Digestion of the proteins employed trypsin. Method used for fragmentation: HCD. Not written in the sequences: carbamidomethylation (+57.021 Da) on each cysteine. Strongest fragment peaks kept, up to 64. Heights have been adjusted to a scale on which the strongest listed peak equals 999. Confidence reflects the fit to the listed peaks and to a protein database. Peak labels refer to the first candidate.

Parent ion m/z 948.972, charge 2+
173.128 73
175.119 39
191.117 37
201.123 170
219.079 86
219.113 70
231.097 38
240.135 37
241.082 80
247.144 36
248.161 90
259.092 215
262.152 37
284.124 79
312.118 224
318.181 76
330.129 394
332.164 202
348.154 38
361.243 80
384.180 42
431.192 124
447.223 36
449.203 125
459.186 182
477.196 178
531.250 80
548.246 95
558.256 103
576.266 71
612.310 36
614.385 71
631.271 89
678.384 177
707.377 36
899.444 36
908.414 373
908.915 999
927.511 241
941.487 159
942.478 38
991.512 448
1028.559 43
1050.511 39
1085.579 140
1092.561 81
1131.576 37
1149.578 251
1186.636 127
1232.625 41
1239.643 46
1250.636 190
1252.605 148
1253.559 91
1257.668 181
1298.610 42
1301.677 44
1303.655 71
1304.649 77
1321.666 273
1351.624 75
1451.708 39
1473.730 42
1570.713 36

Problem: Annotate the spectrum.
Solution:
191.117  internal-AF-CO
219.113  internal-AF
231.097  a2
241.082  b2-H2O
247.144  internal-FV
248.161  y2
259.092  b2
312.118  b3-H2O
318.181  internal-AFV
330.129  b3
348.154  internal-EAF
361.243  y3
447.223  internal-EAFV
449.203  a4
459.186  b4-H2O
477.196  b4
558.256  b5-H2O
576.266  b5
614.385  y6-CH4SO
631.271  internal-PTDGM(ox)I
678.384  y6
927.511  y9-CH4SO
991.512  y9
1028.559  y10-CH4SO
1085.579  y11-CH4SO
1092.561  y10
1131.576  y11-H2O
1149.578  y11
1186.636  y12-CH4SO
1232.625  y12-H2O
1250.636  y12
1257.668  y13-CH4SO
1303.655  y13-H2O
1304.649  y13-NH3
1321.666  y13

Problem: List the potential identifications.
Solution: EEAFVATGTPTDGM(ox)ILTK
Estimated confidence: 0.99

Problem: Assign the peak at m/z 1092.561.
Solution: m/z: 1092.561 | Ion: y10 | Description: the last 10 residues (TPTDGMILTK), charge 1+

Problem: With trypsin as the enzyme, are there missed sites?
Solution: It has none.

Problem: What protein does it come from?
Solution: 30S ribosomal protein S1 (B9G79_12765, A0A1Z3NA98, Bdellovibrio bacteriovorus), residues 51 to 68.